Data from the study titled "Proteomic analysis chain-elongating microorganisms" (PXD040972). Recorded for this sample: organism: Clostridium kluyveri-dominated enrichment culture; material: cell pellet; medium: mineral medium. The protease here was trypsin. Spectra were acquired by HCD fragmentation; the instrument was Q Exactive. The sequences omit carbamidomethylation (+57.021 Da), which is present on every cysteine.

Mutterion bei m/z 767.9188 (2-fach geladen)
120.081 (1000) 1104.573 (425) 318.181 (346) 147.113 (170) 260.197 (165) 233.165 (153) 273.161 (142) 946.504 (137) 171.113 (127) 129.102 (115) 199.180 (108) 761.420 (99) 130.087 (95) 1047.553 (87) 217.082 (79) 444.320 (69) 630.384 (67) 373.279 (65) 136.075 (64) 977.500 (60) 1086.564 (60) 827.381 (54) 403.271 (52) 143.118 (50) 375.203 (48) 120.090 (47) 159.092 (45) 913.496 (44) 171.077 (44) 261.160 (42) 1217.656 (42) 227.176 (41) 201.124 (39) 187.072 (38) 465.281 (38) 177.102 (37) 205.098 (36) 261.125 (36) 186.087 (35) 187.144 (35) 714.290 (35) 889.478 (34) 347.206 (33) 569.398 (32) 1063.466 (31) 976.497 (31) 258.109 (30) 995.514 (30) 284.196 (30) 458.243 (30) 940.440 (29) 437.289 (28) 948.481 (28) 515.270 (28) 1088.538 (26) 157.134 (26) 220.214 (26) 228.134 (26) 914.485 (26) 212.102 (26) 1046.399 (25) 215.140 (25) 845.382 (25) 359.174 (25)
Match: IGFIGTGQMGEAILK
Match confidence: 99%
Modified residues: none
Theoretical neutral mass: 1533.8225 Da
Mass error: +0.4 ppm
Share of listed intensity explained: 73%
Bond coverage: 12 of 14
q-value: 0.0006
Labelled peaks:
120.081 → imm. F
129.102 → y1-H2O
130.087 → y1-NH3
143.118 → a2
147.113 → y1
171.113 → b2
177.102 → internal GF-CO
186.087 → internal GQ
187.072 → internal GE
199.180 → internal IL-CO
205.098 → internal GF
227.176 → internal IL
233.165 → internal FI-CO
258.109 → internal GEA
260.197 → y2
261.160 → internal FI
318.181 → b3
373.279 → y3
375.203 → internal GFIG
444.320 → y4
515.270 → y10-H2O^2+
630.384 → y6
761.420 → y7
889.478 → y8
946.504 → y9
1047.553 → y10
1086.564 → y11-H2O
1104.573 → y11
1217.656 → y12